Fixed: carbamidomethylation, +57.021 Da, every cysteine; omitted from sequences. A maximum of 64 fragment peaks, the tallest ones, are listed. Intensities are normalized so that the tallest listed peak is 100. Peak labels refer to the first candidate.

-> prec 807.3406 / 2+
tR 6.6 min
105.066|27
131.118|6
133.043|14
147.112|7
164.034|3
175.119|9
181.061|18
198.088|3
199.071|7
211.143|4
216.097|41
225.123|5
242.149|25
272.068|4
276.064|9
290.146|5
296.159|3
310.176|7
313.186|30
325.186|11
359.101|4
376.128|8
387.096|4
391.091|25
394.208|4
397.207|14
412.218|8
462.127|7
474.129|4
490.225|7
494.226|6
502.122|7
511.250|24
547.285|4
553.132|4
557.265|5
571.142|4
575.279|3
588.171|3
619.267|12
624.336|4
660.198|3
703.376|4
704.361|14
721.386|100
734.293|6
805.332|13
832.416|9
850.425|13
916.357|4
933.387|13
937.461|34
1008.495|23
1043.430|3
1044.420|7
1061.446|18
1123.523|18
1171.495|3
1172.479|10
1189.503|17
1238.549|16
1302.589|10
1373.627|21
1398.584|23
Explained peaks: C(cam) immonium at 133.043, y1 at 147.112, b2-H2O at 198.088, b2-NH3 at 199.071, int. PL at 211.143, b2 at 216.097, int. CD at 276.064, y2 at 310.176, int. PLN at 325.186, b3-NH3 at 359.101, b3 at 376.128, int. CDD at 391.091, y3 at 397.207, int. PLNS at 412.218, int. CDDA at 462.127, b4-NH3 at 474.129, y4-NH3 at 494.226, y4 at 511.250, int. PLNSY at 575.279, b5-H2O at 588.171, y5 at 624.336, b6-NH3 at 660.198, y6-H2O at 703.376, y6-NH3 at 704.361, y6 at 721.386, y7-H2O at 832.416, y7 at 850.425, y8 at 937.461, y9 at 1008.495, y10 at 1123.523, y11 at 1238.549, y12 at 1398.584
ID: SQCDDASEPLNSYK 99%
Modifications: only the fixed ones
Formula: C65H100N18O28S
Precursor error: -0.5 ppm
Share of listed intensity explained: 60%
Cleavages seen: 12 of 13
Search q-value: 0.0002
Observed mass: 1612.667 Da
Stretches of unproven order: S1-Q2

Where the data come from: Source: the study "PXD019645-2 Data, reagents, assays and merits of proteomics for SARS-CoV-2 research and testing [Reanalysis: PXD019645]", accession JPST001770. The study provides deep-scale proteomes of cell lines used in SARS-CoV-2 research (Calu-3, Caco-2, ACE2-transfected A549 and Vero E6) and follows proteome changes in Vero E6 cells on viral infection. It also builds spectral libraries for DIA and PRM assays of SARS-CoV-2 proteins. Peptides were generated by digestion with trypsin. Instrument used: Orbitrap Fusion Lumos.